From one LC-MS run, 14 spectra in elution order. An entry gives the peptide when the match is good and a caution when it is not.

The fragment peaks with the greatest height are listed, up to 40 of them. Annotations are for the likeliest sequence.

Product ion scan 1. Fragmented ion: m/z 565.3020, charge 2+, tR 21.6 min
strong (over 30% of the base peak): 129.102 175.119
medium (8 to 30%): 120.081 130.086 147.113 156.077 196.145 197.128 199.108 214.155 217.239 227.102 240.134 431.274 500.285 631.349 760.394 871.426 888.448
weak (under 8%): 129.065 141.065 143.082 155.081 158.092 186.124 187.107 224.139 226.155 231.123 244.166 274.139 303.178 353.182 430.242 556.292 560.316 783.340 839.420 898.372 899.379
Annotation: y1-NH3 at 158.09 | y1 at 175.12 | a2 at 214.16 | b2-H2O at 224.14 | y2 at 303.18 | b3-NH3 at 353.18 | y3 at 431.27 | p-H2O²⁺ at 556.29 | y4 at 560.32 | y5 at 631.35 | y6 at 760.39 | y7-NH3 at 871.43 | y7 at 888.45
Possible identities:
1. QLQEAEKQR | confident
Precursor error: +0.6 ppm; Peptide ends: one end was not made by the enzyme; Order not fixed by the main ion series: Q1-L2

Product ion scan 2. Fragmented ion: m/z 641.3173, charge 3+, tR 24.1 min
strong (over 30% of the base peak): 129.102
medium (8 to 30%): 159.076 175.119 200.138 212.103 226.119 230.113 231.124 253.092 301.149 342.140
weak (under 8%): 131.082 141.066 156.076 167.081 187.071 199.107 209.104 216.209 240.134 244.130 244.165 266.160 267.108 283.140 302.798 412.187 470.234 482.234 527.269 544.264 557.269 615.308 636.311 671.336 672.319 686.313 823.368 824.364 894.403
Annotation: y1 at 175.12 | b5 at 544.26
Possible identities:
1. ATIEEGDEVILTDPTYR | possible
2. DALGNDHGRPKDIAGETR | unlikely
Another sequence also explains some of the peaks.

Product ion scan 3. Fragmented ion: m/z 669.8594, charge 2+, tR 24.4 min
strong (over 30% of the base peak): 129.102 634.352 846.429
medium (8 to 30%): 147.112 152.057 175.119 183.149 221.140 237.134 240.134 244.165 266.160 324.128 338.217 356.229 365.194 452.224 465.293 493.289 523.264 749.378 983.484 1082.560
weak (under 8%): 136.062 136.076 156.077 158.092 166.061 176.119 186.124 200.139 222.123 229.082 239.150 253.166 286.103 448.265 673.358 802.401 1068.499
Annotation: y1-NH3 at 158.09 | y1 at 175.12 | int(VH) at 237.13 | b2-H2O at 239.15 | b2-NH3 at 240.13 | b3-H2O at 338.22 | b3 at 356.23 | int(QVH) at 365.19 | a4 at 465.29 | b4 at 493.29 | y6 at 634.35 | y7 at 749.38 | y8 at 846.43 | y9 at 983.48 | y10 at 1082.56
Possible identities:
1. KQVHPDTGISTR | confident
Precursor error: -0.7 ppm; Peptide ends: one end was not made by the enzyme; Order not fixed by the main ion series: K1-Q2, T7-T11

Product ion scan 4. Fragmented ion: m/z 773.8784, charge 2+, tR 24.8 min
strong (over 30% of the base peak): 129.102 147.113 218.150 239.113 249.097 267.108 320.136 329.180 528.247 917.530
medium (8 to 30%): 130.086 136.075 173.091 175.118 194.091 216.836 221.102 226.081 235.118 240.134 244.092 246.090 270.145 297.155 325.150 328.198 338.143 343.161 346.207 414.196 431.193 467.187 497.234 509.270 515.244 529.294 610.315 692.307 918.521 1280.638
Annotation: y1-H2O at 129.10 | y1-NH3 at 130.09 | imm(Y) at 136.08 | y1 at 147.11 | y2 at 218.15 | a2 at 239.11 | b2-H2O at 249.10 | b2 at 267.11 | b3-H2O at 320.14 | y3-H2O at 328.20 | y3-NH3 at 329.18 | b3 at 338.14 | int(DLN) at 343.16 | y3 at 346.21 | b4 at 467.19 | y4 at 509.27 | y5 at 610.32 | b6-H2O at 692.31 | y11 at 1280.64
Possible identities:
1. HEAEKDLNTYQAK | confident
Precursor error: -0.1 ppm; Peptide ends: one end was not made by the enzyme; Order not fixed by the main ion series: H1-E2, K5-N8

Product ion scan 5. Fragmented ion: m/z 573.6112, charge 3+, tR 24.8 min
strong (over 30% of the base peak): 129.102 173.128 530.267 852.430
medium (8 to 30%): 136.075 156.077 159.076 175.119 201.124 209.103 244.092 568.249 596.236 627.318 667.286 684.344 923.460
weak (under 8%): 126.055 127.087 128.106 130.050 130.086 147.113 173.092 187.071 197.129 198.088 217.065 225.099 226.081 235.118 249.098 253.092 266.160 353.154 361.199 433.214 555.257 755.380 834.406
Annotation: a2 at 173.13 | y1 at 175.12 | b2 at 201.12 | int(HA) at 209.10 | int(NE-H2O) at 226.08 | int(NE) at 244.09 | int(SQH) at 353.15 | y4 at 433.21 | y5 at 530.27 | y6 at 627.32 | y7 at 684.34 | y8 at 755.38 | y9 at 852.43 | y10 at 923.46
Possible identities:
1. SLNESQHAPAGPPSNGR | confident
Precursor error: -0.8 ppm; Peptide ends: one end was not made by the enzyme; Order not fixed by the main ion series: S1-L2, N3-H7, S14-G16

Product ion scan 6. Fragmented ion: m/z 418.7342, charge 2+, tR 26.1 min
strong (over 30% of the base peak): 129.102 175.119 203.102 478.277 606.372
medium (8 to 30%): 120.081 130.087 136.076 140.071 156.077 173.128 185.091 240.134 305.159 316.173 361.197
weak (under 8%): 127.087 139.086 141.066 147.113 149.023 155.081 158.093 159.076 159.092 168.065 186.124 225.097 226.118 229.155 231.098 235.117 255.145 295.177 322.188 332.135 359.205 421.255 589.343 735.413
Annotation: imm(F) at 120.08 | y1-NH3 at 158.09 | y1 at 175.12 | int(KG) at 186.12 | a2 at 203.10 | b2 at 231.10 | y5-NH3²⁺ at 295.18 | y2-NH3 at 305.16 | y2 at 322.19 | y6-H2O²⁺ at 359.21 | y3 at 421.26 | y4 at 478.28 | y5-NH3 at 589.34 | y5 at 606.37 | y6 at 735.41
Possible identities:
1. TEKGVFR | confident
Precursor error: -1.6 ppm; Peptide ends: one end was not made by the enzyme; Order not fixed by the main ion series: none

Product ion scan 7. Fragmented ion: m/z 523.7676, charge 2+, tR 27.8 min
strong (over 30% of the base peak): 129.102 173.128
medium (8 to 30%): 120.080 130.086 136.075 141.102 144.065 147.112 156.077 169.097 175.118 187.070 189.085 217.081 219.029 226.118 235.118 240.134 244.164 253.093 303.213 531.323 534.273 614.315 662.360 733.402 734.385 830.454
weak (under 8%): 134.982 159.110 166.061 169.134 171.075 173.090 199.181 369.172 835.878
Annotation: y1-H2O at 129.10 | y1-NH3 at 130.09 | y1 at 147.11 | a2 at 189.09 | b2 at 217.08 | y2 at 303.21 | y4 at 531.32 | y5 at 662.36 | y6 at 733.40 | y7 at 830.45
Possible identities:
1. DTPAMIDRK | confident
Precursor error: -1.9 ppm; Peptide ends: one end was not made by the enzyme; Order not fixed by the main ion series: D1-T2, I6-D7

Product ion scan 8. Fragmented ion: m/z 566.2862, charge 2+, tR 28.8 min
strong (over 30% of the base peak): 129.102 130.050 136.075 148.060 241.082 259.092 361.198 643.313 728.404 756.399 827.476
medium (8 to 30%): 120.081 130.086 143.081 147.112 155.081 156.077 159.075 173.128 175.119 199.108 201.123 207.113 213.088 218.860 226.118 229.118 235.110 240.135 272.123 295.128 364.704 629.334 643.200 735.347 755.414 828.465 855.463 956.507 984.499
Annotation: y1-H2O at 130.05 | y1 at 148.06 | y2-H2O at 259.09 | b6 at 643.31 | a7 at 728.40 | b7 at 756.40 | b8 at 855.46 | a9 at 956.51 | b9 at 984.50
Possible identities:
1. VSERGNIVEE | likely

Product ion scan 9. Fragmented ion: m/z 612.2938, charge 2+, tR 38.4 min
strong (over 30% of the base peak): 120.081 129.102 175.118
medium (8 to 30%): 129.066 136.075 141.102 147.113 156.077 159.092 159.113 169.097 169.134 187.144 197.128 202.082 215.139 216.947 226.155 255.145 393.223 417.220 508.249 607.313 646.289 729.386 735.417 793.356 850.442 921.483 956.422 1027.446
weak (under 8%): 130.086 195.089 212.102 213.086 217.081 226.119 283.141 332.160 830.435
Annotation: imm(F) at 120.08 | imm(Y) at 136.08 | a2 at 169.13 | y1 at 175.12 | b2 at 197.13 | int(PAY) at 332.16 | y3 at 417.22 | y5 at 646.29 | y6 at 793.36 | y7 at 956.42
Possible identities:
1. VPAYFNDNQR | confident
Precursor error: -0.0 ppm; Peptide ends: one end was not made by the enzyme; Order not fixed by the main ion series: V1-P2, N6-D7, N8-Q9

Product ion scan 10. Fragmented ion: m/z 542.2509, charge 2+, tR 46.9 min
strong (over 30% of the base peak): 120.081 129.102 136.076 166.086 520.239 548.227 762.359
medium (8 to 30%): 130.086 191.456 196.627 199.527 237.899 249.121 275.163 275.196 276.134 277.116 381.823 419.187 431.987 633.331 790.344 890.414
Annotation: imm(F) at 120.08 | y1 at 166.09 | y2-H2O at 276.13 | y2-NH3 at 277.12 | b3 at 419.19 | a4 at 520.24 | b4 at 548.23 | a6 at 762.36 | b6 at 790.34
Possible identities:
1. MMREIEQF | confident
Precursor error: -1.5 ppm; Peptide ends: one end was not made by the enzyme; Order not fixed by the main ion series: M1-R3, I5-E6

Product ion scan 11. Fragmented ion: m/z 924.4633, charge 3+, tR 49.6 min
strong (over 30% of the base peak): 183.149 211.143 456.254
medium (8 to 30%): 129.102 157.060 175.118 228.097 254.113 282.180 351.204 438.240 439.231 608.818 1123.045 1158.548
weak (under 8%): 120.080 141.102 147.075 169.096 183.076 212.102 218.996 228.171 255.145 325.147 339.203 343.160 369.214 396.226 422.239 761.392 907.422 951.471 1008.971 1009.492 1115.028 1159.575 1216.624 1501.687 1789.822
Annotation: imm(F) at 120.08 | int(AP-CO) at 141.10 | a2 at 147.08 | b2-H2O at 157.06 | int(AP) at 169.10 | y1 at 175.12 | int(PL-CO) at 183.15 | int(PL) at 211.14 | b3-H2O at 228.10 | int(APL) at 282.18 | b4-H2O at 325.15 | int(PLAG) at 339.20 | b4 at 343.16 | int(SAPL) at 369.21 | b5-H2O at 438.24 | y4-NH3 at 439.23 | y4 at 456.25 | y10²⁺ at 608.82 | y17²⁺ at 951.47 | y21²⁺ at 1123.05 | b23²⁺ at 1158.55 | y10 at 1216.62
Possible identities:
1. SSAPLAGTANGTLNANDNITRFEPPSR | probable
Precursor error: +1.7 ppm; Peptide ends: one end was not made by the enzyme; Order not fixed by the main ion series: S1-P4, L5-A6, G7-N10, G11-D17, N18-E23, P24-S26

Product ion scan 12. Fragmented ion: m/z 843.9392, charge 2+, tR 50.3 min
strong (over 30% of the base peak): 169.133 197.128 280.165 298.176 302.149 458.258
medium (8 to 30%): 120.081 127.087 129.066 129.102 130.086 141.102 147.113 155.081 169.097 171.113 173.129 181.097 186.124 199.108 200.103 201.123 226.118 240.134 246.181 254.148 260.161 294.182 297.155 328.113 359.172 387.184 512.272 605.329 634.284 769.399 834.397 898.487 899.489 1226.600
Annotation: imm(F) at 120.08 | b2 at 129.07 | b3 at 200.10 | y3 at 260.16 | b4 at 297.16 | y5 at 458.26 | y6 at 605.33
Possible identities:
1. GAAPVTVDEKNFPTLGA | likely

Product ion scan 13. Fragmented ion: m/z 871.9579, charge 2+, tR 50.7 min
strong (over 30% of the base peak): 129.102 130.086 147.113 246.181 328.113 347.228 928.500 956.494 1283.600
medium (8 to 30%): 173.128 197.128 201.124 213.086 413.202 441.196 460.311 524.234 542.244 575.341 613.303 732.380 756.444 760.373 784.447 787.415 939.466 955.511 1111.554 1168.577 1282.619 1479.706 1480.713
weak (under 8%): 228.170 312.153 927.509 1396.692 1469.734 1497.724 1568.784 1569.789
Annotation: y1-H2O at 129.10 | y1-NH3 at 130.09 | y1 at 147.11 | int(TV-CO) at 173.13 | int(PV) at 197.13 | int(TV) at 201.12 | int(PD) at 213.09 | y2-H2O at 228.17 | y2 at 246.18 | int(VPD) at 312.15 | int(PDD) at 328.11 | y3 at 347.23 | int(PDDI) at 441.20 | y4 at 460.31 | int(PVPDD) at 524.23 | int(PDDIT) at 542.24 | y5 at 575.34 | b6 at 613.30 | a7 at 732.38 | b7 at 760.37 | y7 at 787.42 | a9 at 928.50 | b9-NH3 at 939.47 | b9 at 956.49 | b11 at 1168.58 | b12 at 1283.60 | b13 at 1396.69 | a14 at 1469.73 | b14-H2O at 1479.71 | b14-NH3 at 1480.71 | b14 at 1497.72
Possible identities:
1. GN(+0.98)ANVRFPVPDDITVK | likely
2. GNAN(+0.98)VRFPVPDDITVK | unlikely
These differ only in where the modification sits.

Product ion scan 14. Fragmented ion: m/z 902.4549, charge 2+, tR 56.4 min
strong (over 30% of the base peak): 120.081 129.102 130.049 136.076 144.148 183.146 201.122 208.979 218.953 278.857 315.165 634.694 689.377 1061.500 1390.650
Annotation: b2 at 201.12 | b3 at 315.17 | y9 at 1061.50 | y12 at 1390.65
Possible identities:
1. VTNVSELAEESELRDL | likely

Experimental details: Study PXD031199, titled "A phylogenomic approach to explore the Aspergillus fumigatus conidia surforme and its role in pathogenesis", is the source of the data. Trypsin shaving of 1e9 conidia for 5 min at 37 C, filtered, acidified, dried; nanoLC (C18, 90 min gradient) on Q Exactive HF, Top15 DDA, positive mode. Conditions of this sample: material: conidial surface peptides (trypsin shaving); medium: potato dextrose agar. Peptides were produced with trypsin as the protease. Instrument of acquisition: Q Exactive HF.